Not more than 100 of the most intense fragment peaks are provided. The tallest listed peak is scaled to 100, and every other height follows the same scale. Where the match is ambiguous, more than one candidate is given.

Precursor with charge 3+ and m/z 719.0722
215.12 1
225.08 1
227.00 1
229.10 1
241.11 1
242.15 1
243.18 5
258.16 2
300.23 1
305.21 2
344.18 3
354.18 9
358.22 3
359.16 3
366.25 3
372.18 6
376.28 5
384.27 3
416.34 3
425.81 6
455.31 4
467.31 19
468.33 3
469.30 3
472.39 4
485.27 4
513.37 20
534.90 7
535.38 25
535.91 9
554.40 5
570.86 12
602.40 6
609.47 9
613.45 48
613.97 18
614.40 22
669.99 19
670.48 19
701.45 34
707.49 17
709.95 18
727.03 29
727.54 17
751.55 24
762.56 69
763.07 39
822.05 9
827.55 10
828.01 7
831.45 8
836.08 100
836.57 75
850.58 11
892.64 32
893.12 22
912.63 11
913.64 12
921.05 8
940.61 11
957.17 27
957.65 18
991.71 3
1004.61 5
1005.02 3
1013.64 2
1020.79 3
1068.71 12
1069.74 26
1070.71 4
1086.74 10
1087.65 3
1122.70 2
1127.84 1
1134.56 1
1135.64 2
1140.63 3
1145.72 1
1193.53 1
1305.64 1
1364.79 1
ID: ELELFANLRPAQIFPQLR
Posterior probability: 0.99
Other candidates: -
Molecular formula: C100H159N27O26
Error: -0.1 ppm
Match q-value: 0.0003
Interpreted peaks: 416.34 y3 | 513.37 y4 | 1069.74 y9 | 613.45 y10^2 | 669.99 y11^2 | 727.03 y12^2 | 762.56 y13^2 | 836.08 y14^2 | 892.64 y15^2 | 957.17 y16^2 | 1013.64 y17^2 | 243.18 b2 | 372.18 b3 | 485.27 b4 | 1086.74 b9 | 822.05 b14^2 | 1004.61 y17-18^2 | 354.18 b3-18 | 467.31 b4-18 | 912.63 b8-18 | 344.18 a3 | 468.33 b4-18 13C | 1070.71 y9 13C | 1087.65 b9 13C

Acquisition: The analysed material came from Acidithiobacillus caldus. Sample details: material: planktonic cells. The proteins underwent trypsin digestion. Measured on LTQ Orbitrap Elite. MS2 resolution: low (0.5 m/z tolerance).